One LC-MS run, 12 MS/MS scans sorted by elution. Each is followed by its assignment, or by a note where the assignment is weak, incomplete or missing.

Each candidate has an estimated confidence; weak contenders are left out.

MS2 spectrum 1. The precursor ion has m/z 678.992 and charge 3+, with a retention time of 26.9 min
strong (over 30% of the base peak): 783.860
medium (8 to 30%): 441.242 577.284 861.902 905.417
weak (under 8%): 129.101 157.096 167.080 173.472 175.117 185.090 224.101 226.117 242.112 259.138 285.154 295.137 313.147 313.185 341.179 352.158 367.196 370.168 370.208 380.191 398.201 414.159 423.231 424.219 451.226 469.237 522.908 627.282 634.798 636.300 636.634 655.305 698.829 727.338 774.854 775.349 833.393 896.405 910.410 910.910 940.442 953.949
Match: AGPSGVP(ox)GQDGRP(ox)GP(ox)P(ox)GPAGSR
Estimated probability: 35%
Not ruled out: AGPSGVP(ox)GQDGRP(ox)GPP(ox)GP(ox)AGSR (confidence 35%); something unlisted (confidence 30%)
The doubt is over which residue is modified.
Observed mass: 2033.954 Da
Assignments for the leading candidate:
175.117  y1
940.442  y10
577.284  y12^2
634.798  y13^2
698.829  y14^2
727.338  y15^2
783.860  y16^2
833.393  y17^2
861.902  y18^2
905.417  y19^2
953.949  y20^2
636.300  y20^3
655.305  y21^3
226.117  b3
313.147  b4
370.168  b5
469.237  b6
774.854  b17^2
775.349  y16-17^2
896.405  y19-18^2
295.137  b4-18
352.158  b5-18
451.226  b6-18
285.154  a4
441.242  a6
129.101  internal GV-28
157.096  internal GV
167.080  internal PS-18
185.090  internal PS
224.101  internal GPS-18
242.112  internal GPS
341.179  internal PSGV
398.201  internal VP(ox)GQ
414.159  internal P(ox)GQD
627.282  internal P(ox)GQDGR
636.634  y20^3+i

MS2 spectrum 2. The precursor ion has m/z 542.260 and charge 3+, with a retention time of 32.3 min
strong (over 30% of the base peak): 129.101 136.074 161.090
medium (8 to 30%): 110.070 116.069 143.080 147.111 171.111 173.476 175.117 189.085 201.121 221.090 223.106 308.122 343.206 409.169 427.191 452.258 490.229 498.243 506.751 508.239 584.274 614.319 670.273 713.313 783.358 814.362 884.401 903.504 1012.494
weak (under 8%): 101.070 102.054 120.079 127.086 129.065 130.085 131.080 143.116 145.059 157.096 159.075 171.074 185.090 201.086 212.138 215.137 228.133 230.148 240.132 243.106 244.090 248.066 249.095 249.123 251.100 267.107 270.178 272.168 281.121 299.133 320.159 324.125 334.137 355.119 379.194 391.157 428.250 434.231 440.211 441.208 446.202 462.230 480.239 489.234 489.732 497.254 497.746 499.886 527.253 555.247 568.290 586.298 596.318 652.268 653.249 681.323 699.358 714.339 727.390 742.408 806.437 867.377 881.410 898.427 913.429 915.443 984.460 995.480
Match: unknown
Observed mass: 1623.758 Da

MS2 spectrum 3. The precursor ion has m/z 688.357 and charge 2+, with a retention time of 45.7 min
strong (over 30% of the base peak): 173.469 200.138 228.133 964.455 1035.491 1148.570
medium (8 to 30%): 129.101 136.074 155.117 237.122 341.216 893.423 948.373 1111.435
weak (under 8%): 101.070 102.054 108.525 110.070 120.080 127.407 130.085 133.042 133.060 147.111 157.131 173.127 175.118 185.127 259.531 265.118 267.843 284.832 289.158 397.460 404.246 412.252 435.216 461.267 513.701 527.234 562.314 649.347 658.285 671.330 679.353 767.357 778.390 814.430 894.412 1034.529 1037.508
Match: (cam)-GILAADESTGSVAK
Estimated probability: 65%
Not ruled out: something unlisted (confidence 35%)
Observed mass: 1374.699 Da
Assignments:
147.111  y1
404.246  y4
461.267  y5
562.314  y6
649.347  y7
778.390  y8
893.423  y9
964.455  y10
1035.491  y11
1148.570  y12
228.133  b2
341.216  b3
412.252  b4
129.101  y1-18
130.085  y1-17
200.138  a2
679.353  prec-18^2
157.131  internal LA-28
185.127  internal LA
102.054  E immonium

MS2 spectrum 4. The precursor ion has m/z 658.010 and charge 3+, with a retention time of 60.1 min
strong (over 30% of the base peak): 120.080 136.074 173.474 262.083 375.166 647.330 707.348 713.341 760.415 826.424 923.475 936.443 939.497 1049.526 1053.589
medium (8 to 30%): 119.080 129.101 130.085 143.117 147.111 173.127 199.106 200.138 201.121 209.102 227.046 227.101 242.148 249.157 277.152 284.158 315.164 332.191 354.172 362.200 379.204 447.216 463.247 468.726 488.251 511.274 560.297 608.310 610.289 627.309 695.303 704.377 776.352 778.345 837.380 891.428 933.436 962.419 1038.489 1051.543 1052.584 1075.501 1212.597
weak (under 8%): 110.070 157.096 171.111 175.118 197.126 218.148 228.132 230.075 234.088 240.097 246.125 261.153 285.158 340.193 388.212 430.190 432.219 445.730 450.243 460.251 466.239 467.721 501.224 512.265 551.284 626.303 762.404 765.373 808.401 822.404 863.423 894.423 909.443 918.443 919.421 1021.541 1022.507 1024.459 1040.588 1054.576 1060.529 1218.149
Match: IQHATGVN(deam)GGIYLSIDNAK
Estimated probability: 98%
Calculated monoisotopic mass: 1971.0062 Da
Matched intensity: 40%
Protein match: Type I cytoskeletal 13-like protein (ROHU_035635, A0A498LA53)
Observed mass: 1971.008 Da
Stretches of unproven order: I1-Q2, V7-N8
Assignments:
147.111  y1
218.148  y2
332.191  y3
447.216  y4
560.297  y5
647.330  y6
760.415  y7
923.475  y8
242.148  b2
379.204  b3
450.243  b4
551.284  b5
608.310  b6
822.404  b8
936.443  b10
468.726  b10^2
1049.526  b11
1212.597  b12
129.101  y1-18
130.085  y1-17
200.138  y2-18
201.121  y2-17
315.164  y3-17
430.190  y4-17
918.443  b10-18
919.421  b10-17
228.132  internal GGI
230.075  internal N(deam)GG
110.070  H immonium
136.074  Y immonium

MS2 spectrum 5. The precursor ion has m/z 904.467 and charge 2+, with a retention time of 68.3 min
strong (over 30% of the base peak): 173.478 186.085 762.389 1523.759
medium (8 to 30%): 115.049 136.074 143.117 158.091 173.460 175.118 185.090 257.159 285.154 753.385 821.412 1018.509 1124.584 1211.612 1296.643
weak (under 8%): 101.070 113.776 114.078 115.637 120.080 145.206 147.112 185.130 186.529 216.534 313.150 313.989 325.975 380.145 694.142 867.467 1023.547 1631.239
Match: (carb)-AAVPSGASTGVHEALELR
Estimated probability: 40%
Not ruled out: something unlisted (confidence 60%)
Observed mass: 1806.919 Da
Assignments:
175.118  y1
867.467  y7
1023.547  y9
1124.584  y10
1211.612  y11
1523.759  y15
762.389  y15^2
115.049  b1
186.085  b2
285.154  b3
753.385  y15-18^2
158.091  a2
257.159  a3
185.090  internal PS
313.150  internal PSGA

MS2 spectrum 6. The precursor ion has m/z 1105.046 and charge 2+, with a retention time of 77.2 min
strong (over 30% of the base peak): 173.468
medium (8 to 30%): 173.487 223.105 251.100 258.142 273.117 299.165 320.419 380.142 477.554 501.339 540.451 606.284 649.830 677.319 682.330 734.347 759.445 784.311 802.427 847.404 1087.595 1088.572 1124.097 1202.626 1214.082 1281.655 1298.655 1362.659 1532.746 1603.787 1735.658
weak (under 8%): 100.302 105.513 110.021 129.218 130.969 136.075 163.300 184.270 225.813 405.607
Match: SGQYGLAGIC(cam)N(deam)GGGGASSILIQK
Estimated probability: 85%
Not ruled out: something unlisted (confidence 15%)
Calculated monoisotopic mass: 2208.0845 Da
Matched intensity: 31%
Observed mass: 2208.077 Da
Stretches of unproven order: S1-Q3, Y4-L6, G12-I19, L20-K23
Assignments:
501.339  y4
1087.595  y12
1202.626  y13
1362.659  y14
1532.746  y16
1603.787  y17
273.117  b3
606.284  b6
677.319  b7
734.347  b8
258.142  y2-17
136.075  Y immonium

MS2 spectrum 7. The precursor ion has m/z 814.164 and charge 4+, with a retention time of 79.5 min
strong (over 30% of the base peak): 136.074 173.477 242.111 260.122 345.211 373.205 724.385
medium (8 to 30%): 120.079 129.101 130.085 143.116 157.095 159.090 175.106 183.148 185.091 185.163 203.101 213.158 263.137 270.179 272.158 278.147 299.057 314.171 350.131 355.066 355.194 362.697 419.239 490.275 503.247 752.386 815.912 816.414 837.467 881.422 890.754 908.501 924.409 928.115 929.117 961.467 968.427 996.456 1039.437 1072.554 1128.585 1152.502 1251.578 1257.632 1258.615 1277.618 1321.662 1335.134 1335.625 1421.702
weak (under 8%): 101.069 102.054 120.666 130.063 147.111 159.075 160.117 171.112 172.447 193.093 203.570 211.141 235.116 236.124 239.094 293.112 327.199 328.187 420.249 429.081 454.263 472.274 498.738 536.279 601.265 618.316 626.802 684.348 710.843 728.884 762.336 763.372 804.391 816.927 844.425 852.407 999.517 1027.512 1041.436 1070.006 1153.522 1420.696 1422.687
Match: TTGIVLDSGDGVTH(cam)NVPIYEGYALPHAIMR
Estimated probability: 65%
Not ruled out: TTGIVLDSGD(cam)GVTHNVPIYEGYALPHAIMR (confidence 10%); something unlisted (confidence 25%)
The doubt is over which residue is modified.
Observed mass: 3252.627 Da
Assignments for the leading candidate:
419.239  y3
490.275  y4
314.171  y5^2
724.385  y6
362.697  y6^2
837.467  y7
908.501  y8
1128.585  y10
1257.632  y11
1420.696  y12
710.843  y12^2
815.912  y14^2
1277.618  y23^2
1335.134  y24^2
928.115  y25^3
203.101  b2
260.122  b3
373.205  b4
472.274  b5
844.425  b9
185.091  b2-18
242.111  b3-18
355.194  b4-18
454.263  b5-18
852.407  b17-17^2
175.106  a2
345.211  a4
129.101  internal GV-28
143.116  internal GI-28
157.095  internal GV
159.075  internal TG
171.112  internal GI
183.148  internal PI-28
185.163  internal IV-28
211.141  internal PI
213.158  internal IV
235.116  internal PH
270.179  internal GIV
272.158  internal TGI
293.112  internal YE
350.131  internal YEG
503.247  internal PIYE
102.054  E immonium
136.074  Y immonium
816.414  y14^2+i
1335.625  y24^2+i
1421.702  y12+i

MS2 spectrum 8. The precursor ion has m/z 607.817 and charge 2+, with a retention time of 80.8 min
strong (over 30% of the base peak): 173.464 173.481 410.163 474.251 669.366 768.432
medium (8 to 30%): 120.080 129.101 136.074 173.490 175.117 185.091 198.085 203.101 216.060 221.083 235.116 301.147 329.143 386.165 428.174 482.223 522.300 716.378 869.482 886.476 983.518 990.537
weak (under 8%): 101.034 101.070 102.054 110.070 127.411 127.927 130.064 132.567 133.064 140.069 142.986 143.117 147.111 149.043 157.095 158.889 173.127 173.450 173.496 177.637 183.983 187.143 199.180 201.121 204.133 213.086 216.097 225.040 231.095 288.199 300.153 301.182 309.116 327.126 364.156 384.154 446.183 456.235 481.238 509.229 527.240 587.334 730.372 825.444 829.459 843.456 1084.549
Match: (carb)-GDLGIEIPTEK
Estimated probability: 85%
Not ruled out: something unlisted (confidence 15%)
Calculated monoisotopic mass: 1213.6190 Da
Matched intensity: 23%
Observed mass: 1213.619 Da
Stretches of unproven order: P8-E10
Assignments:
147.111  y1
474.251  y4
587.334  y5
716.378  y6
829.459  y7
886.476  y8
101.034  b1
216.060  b2
329.143  b3
386.165  b4
129.101  y1-18
481.238  b5-18
301.147  a3
300.153  internal GIE
102.054  E immonium
Likely co-fragmented peptide: ETNTVFSFLR, charge 2, m/z 607.31; its peaks: y1 175.117, b2 231.095, y2 288.199, b4 446.183, y4 522.300, y5 669.366, y6 768.432, y7 869.482, y8 983.518

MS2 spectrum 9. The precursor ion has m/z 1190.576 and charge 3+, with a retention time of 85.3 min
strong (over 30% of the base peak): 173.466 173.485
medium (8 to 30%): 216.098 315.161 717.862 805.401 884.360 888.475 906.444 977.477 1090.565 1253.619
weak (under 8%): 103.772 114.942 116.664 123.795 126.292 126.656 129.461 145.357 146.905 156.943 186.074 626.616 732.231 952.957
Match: TNVANFPGHAGPVTAIAFSEN(deam)GYYLATGAQDSSLK
Estimated probability: 50%
Not ruled out: TNVAN(deam)FPGHAGPVTAIAFSENGYYLATGAQDSSLK (confidence 10%); something unlisted (confidence 40%)
Observed mass: 3568.706 Da
Assignments for the leading candidate:
805.401  y8
906.444  y9
977.477  y10
1090.565  y11
1253.619  y12
216.098  b2
315.161  b3
717.862  b15^2

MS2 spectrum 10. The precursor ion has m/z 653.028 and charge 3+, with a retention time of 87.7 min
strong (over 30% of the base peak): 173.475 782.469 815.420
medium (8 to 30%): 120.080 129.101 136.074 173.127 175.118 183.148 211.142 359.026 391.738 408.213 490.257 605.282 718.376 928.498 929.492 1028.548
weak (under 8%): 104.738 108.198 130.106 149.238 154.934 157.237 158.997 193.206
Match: SSLKDGDILVLPLDLSDR picked at isotope +1
Estimated probability: 90%
Calculated monoisotopic mass: 1955.0575 Da
Matched intensity: 36%
Protein match: Dehydrogenase/reductase SDR family member 7 (H4Q32_009337, A0ABQ8M4T2)
Observed mass: 1956.062 Da (M+1 peak)
Stretches of unproven order: S1-L9, L15-D17
Assignments:
175.118  y1
490.257  y4
605.282  y5
718.376  y6
815.420  y7
408.213  y7^2
928.498  y8
929.492  b9
1028.548  b10

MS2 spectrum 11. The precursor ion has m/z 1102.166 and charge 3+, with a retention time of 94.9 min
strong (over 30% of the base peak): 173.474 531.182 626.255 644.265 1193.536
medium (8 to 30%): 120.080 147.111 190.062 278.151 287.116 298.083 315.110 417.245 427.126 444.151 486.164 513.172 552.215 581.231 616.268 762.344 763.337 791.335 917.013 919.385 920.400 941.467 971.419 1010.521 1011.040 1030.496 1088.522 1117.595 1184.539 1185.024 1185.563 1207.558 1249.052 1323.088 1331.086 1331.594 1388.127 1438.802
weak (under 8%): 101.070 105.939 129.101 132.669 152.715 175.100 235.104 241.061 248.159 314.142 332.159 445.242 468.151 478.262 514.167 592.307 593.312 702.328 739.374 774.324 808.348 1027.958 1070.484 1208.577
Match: (cam)-C(cam)PESLFQPSFLGMESC(cam)GIHETTFNSIMK
Estimated probability: 75%
Not ruled out: something unlisted (confidence 25%)
Observed mass: 3303.476 Da
Assignments:
147.111  y1
278.151  y2
478.262  y4
592.307  y5
739.374  y6
941.467  y8
1207.558  y10
971.419  y17^2
1027.958  y18^2
1193.536  y21^2
315.110  b2
444.151  b3
531.182  b4
644.265  b5
791.335  b6
919.385  b7
129.101  y1-18
1184.539  y21-18^2
1185.024  y21-17^2
1249.052  y22-17^2
513.172  b4-18
626.255  b5-18
190.062  a1
287.116  a2
616.268  a5
763.337  a6
235.104  internal SF
332.159  internal PSF
445.242  internal PSFL
101.070  Q immonium
120.080  F immonium

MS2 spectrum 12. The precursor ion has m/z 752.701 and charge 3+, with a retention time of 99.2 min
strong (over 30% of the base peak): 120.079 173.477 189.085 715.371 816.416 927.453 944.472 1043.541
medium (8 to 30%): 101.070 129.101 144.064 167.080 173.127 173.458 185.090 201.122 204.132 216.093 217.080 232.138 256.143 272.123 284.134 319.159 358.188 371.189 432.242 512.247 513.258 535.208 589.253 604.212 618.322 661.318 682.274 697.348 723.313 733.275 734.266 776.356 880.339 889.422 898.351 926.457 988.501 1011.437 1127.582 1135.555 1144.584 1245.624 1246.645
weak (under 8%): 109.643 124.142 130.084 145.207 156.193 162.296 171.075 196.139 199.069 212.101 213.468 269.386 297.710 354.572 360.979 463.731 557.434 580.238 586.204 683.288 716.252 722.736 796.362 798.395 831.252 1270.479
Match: DTN(deam)GSQFFITTVQTPWLDGK
Estimated probability: 90%
Calculated monoisotopic mass: 2255.0746 Da
Matched intensity: 59%
Observed mass: 2255.081 Da
Stretches of unproven order: D1-T2, N3-Q6, G19-K20
Assignments:
204.132  y2
319.159  y3
432.242  y4
618.322  y5
715.371  y6
358.188  y6^2
816.416  y7
944.472  y8
1043.541  y9
1144.584  y10
1245.624  y11
217.080  b2
604.212  b6
898.351  b8
1011.437  b9
129.101  y1-18
130.084  y1-17
926.457  y8-18
927.453  y8-17
463.731  y8-18^2
199.069  b2-18
586.204  b6-18
733.275  b7-18
734.266  b7-17
880.339  b8-18
189.085  a2
173.127  internal TV-28
201.122  internal TV
512.247  internal PWLD
101.070  Q immonium
120.079  F immonium

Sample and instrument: The sample material stems from Labeo rohita. Recorded for this sample: material: intestine tissue; treatment: vehicle (PBS injection); time: 48 hours post infection. Enzyme: trypsin. Fragmentation: HCD; instrument: Orbitrap Fusion.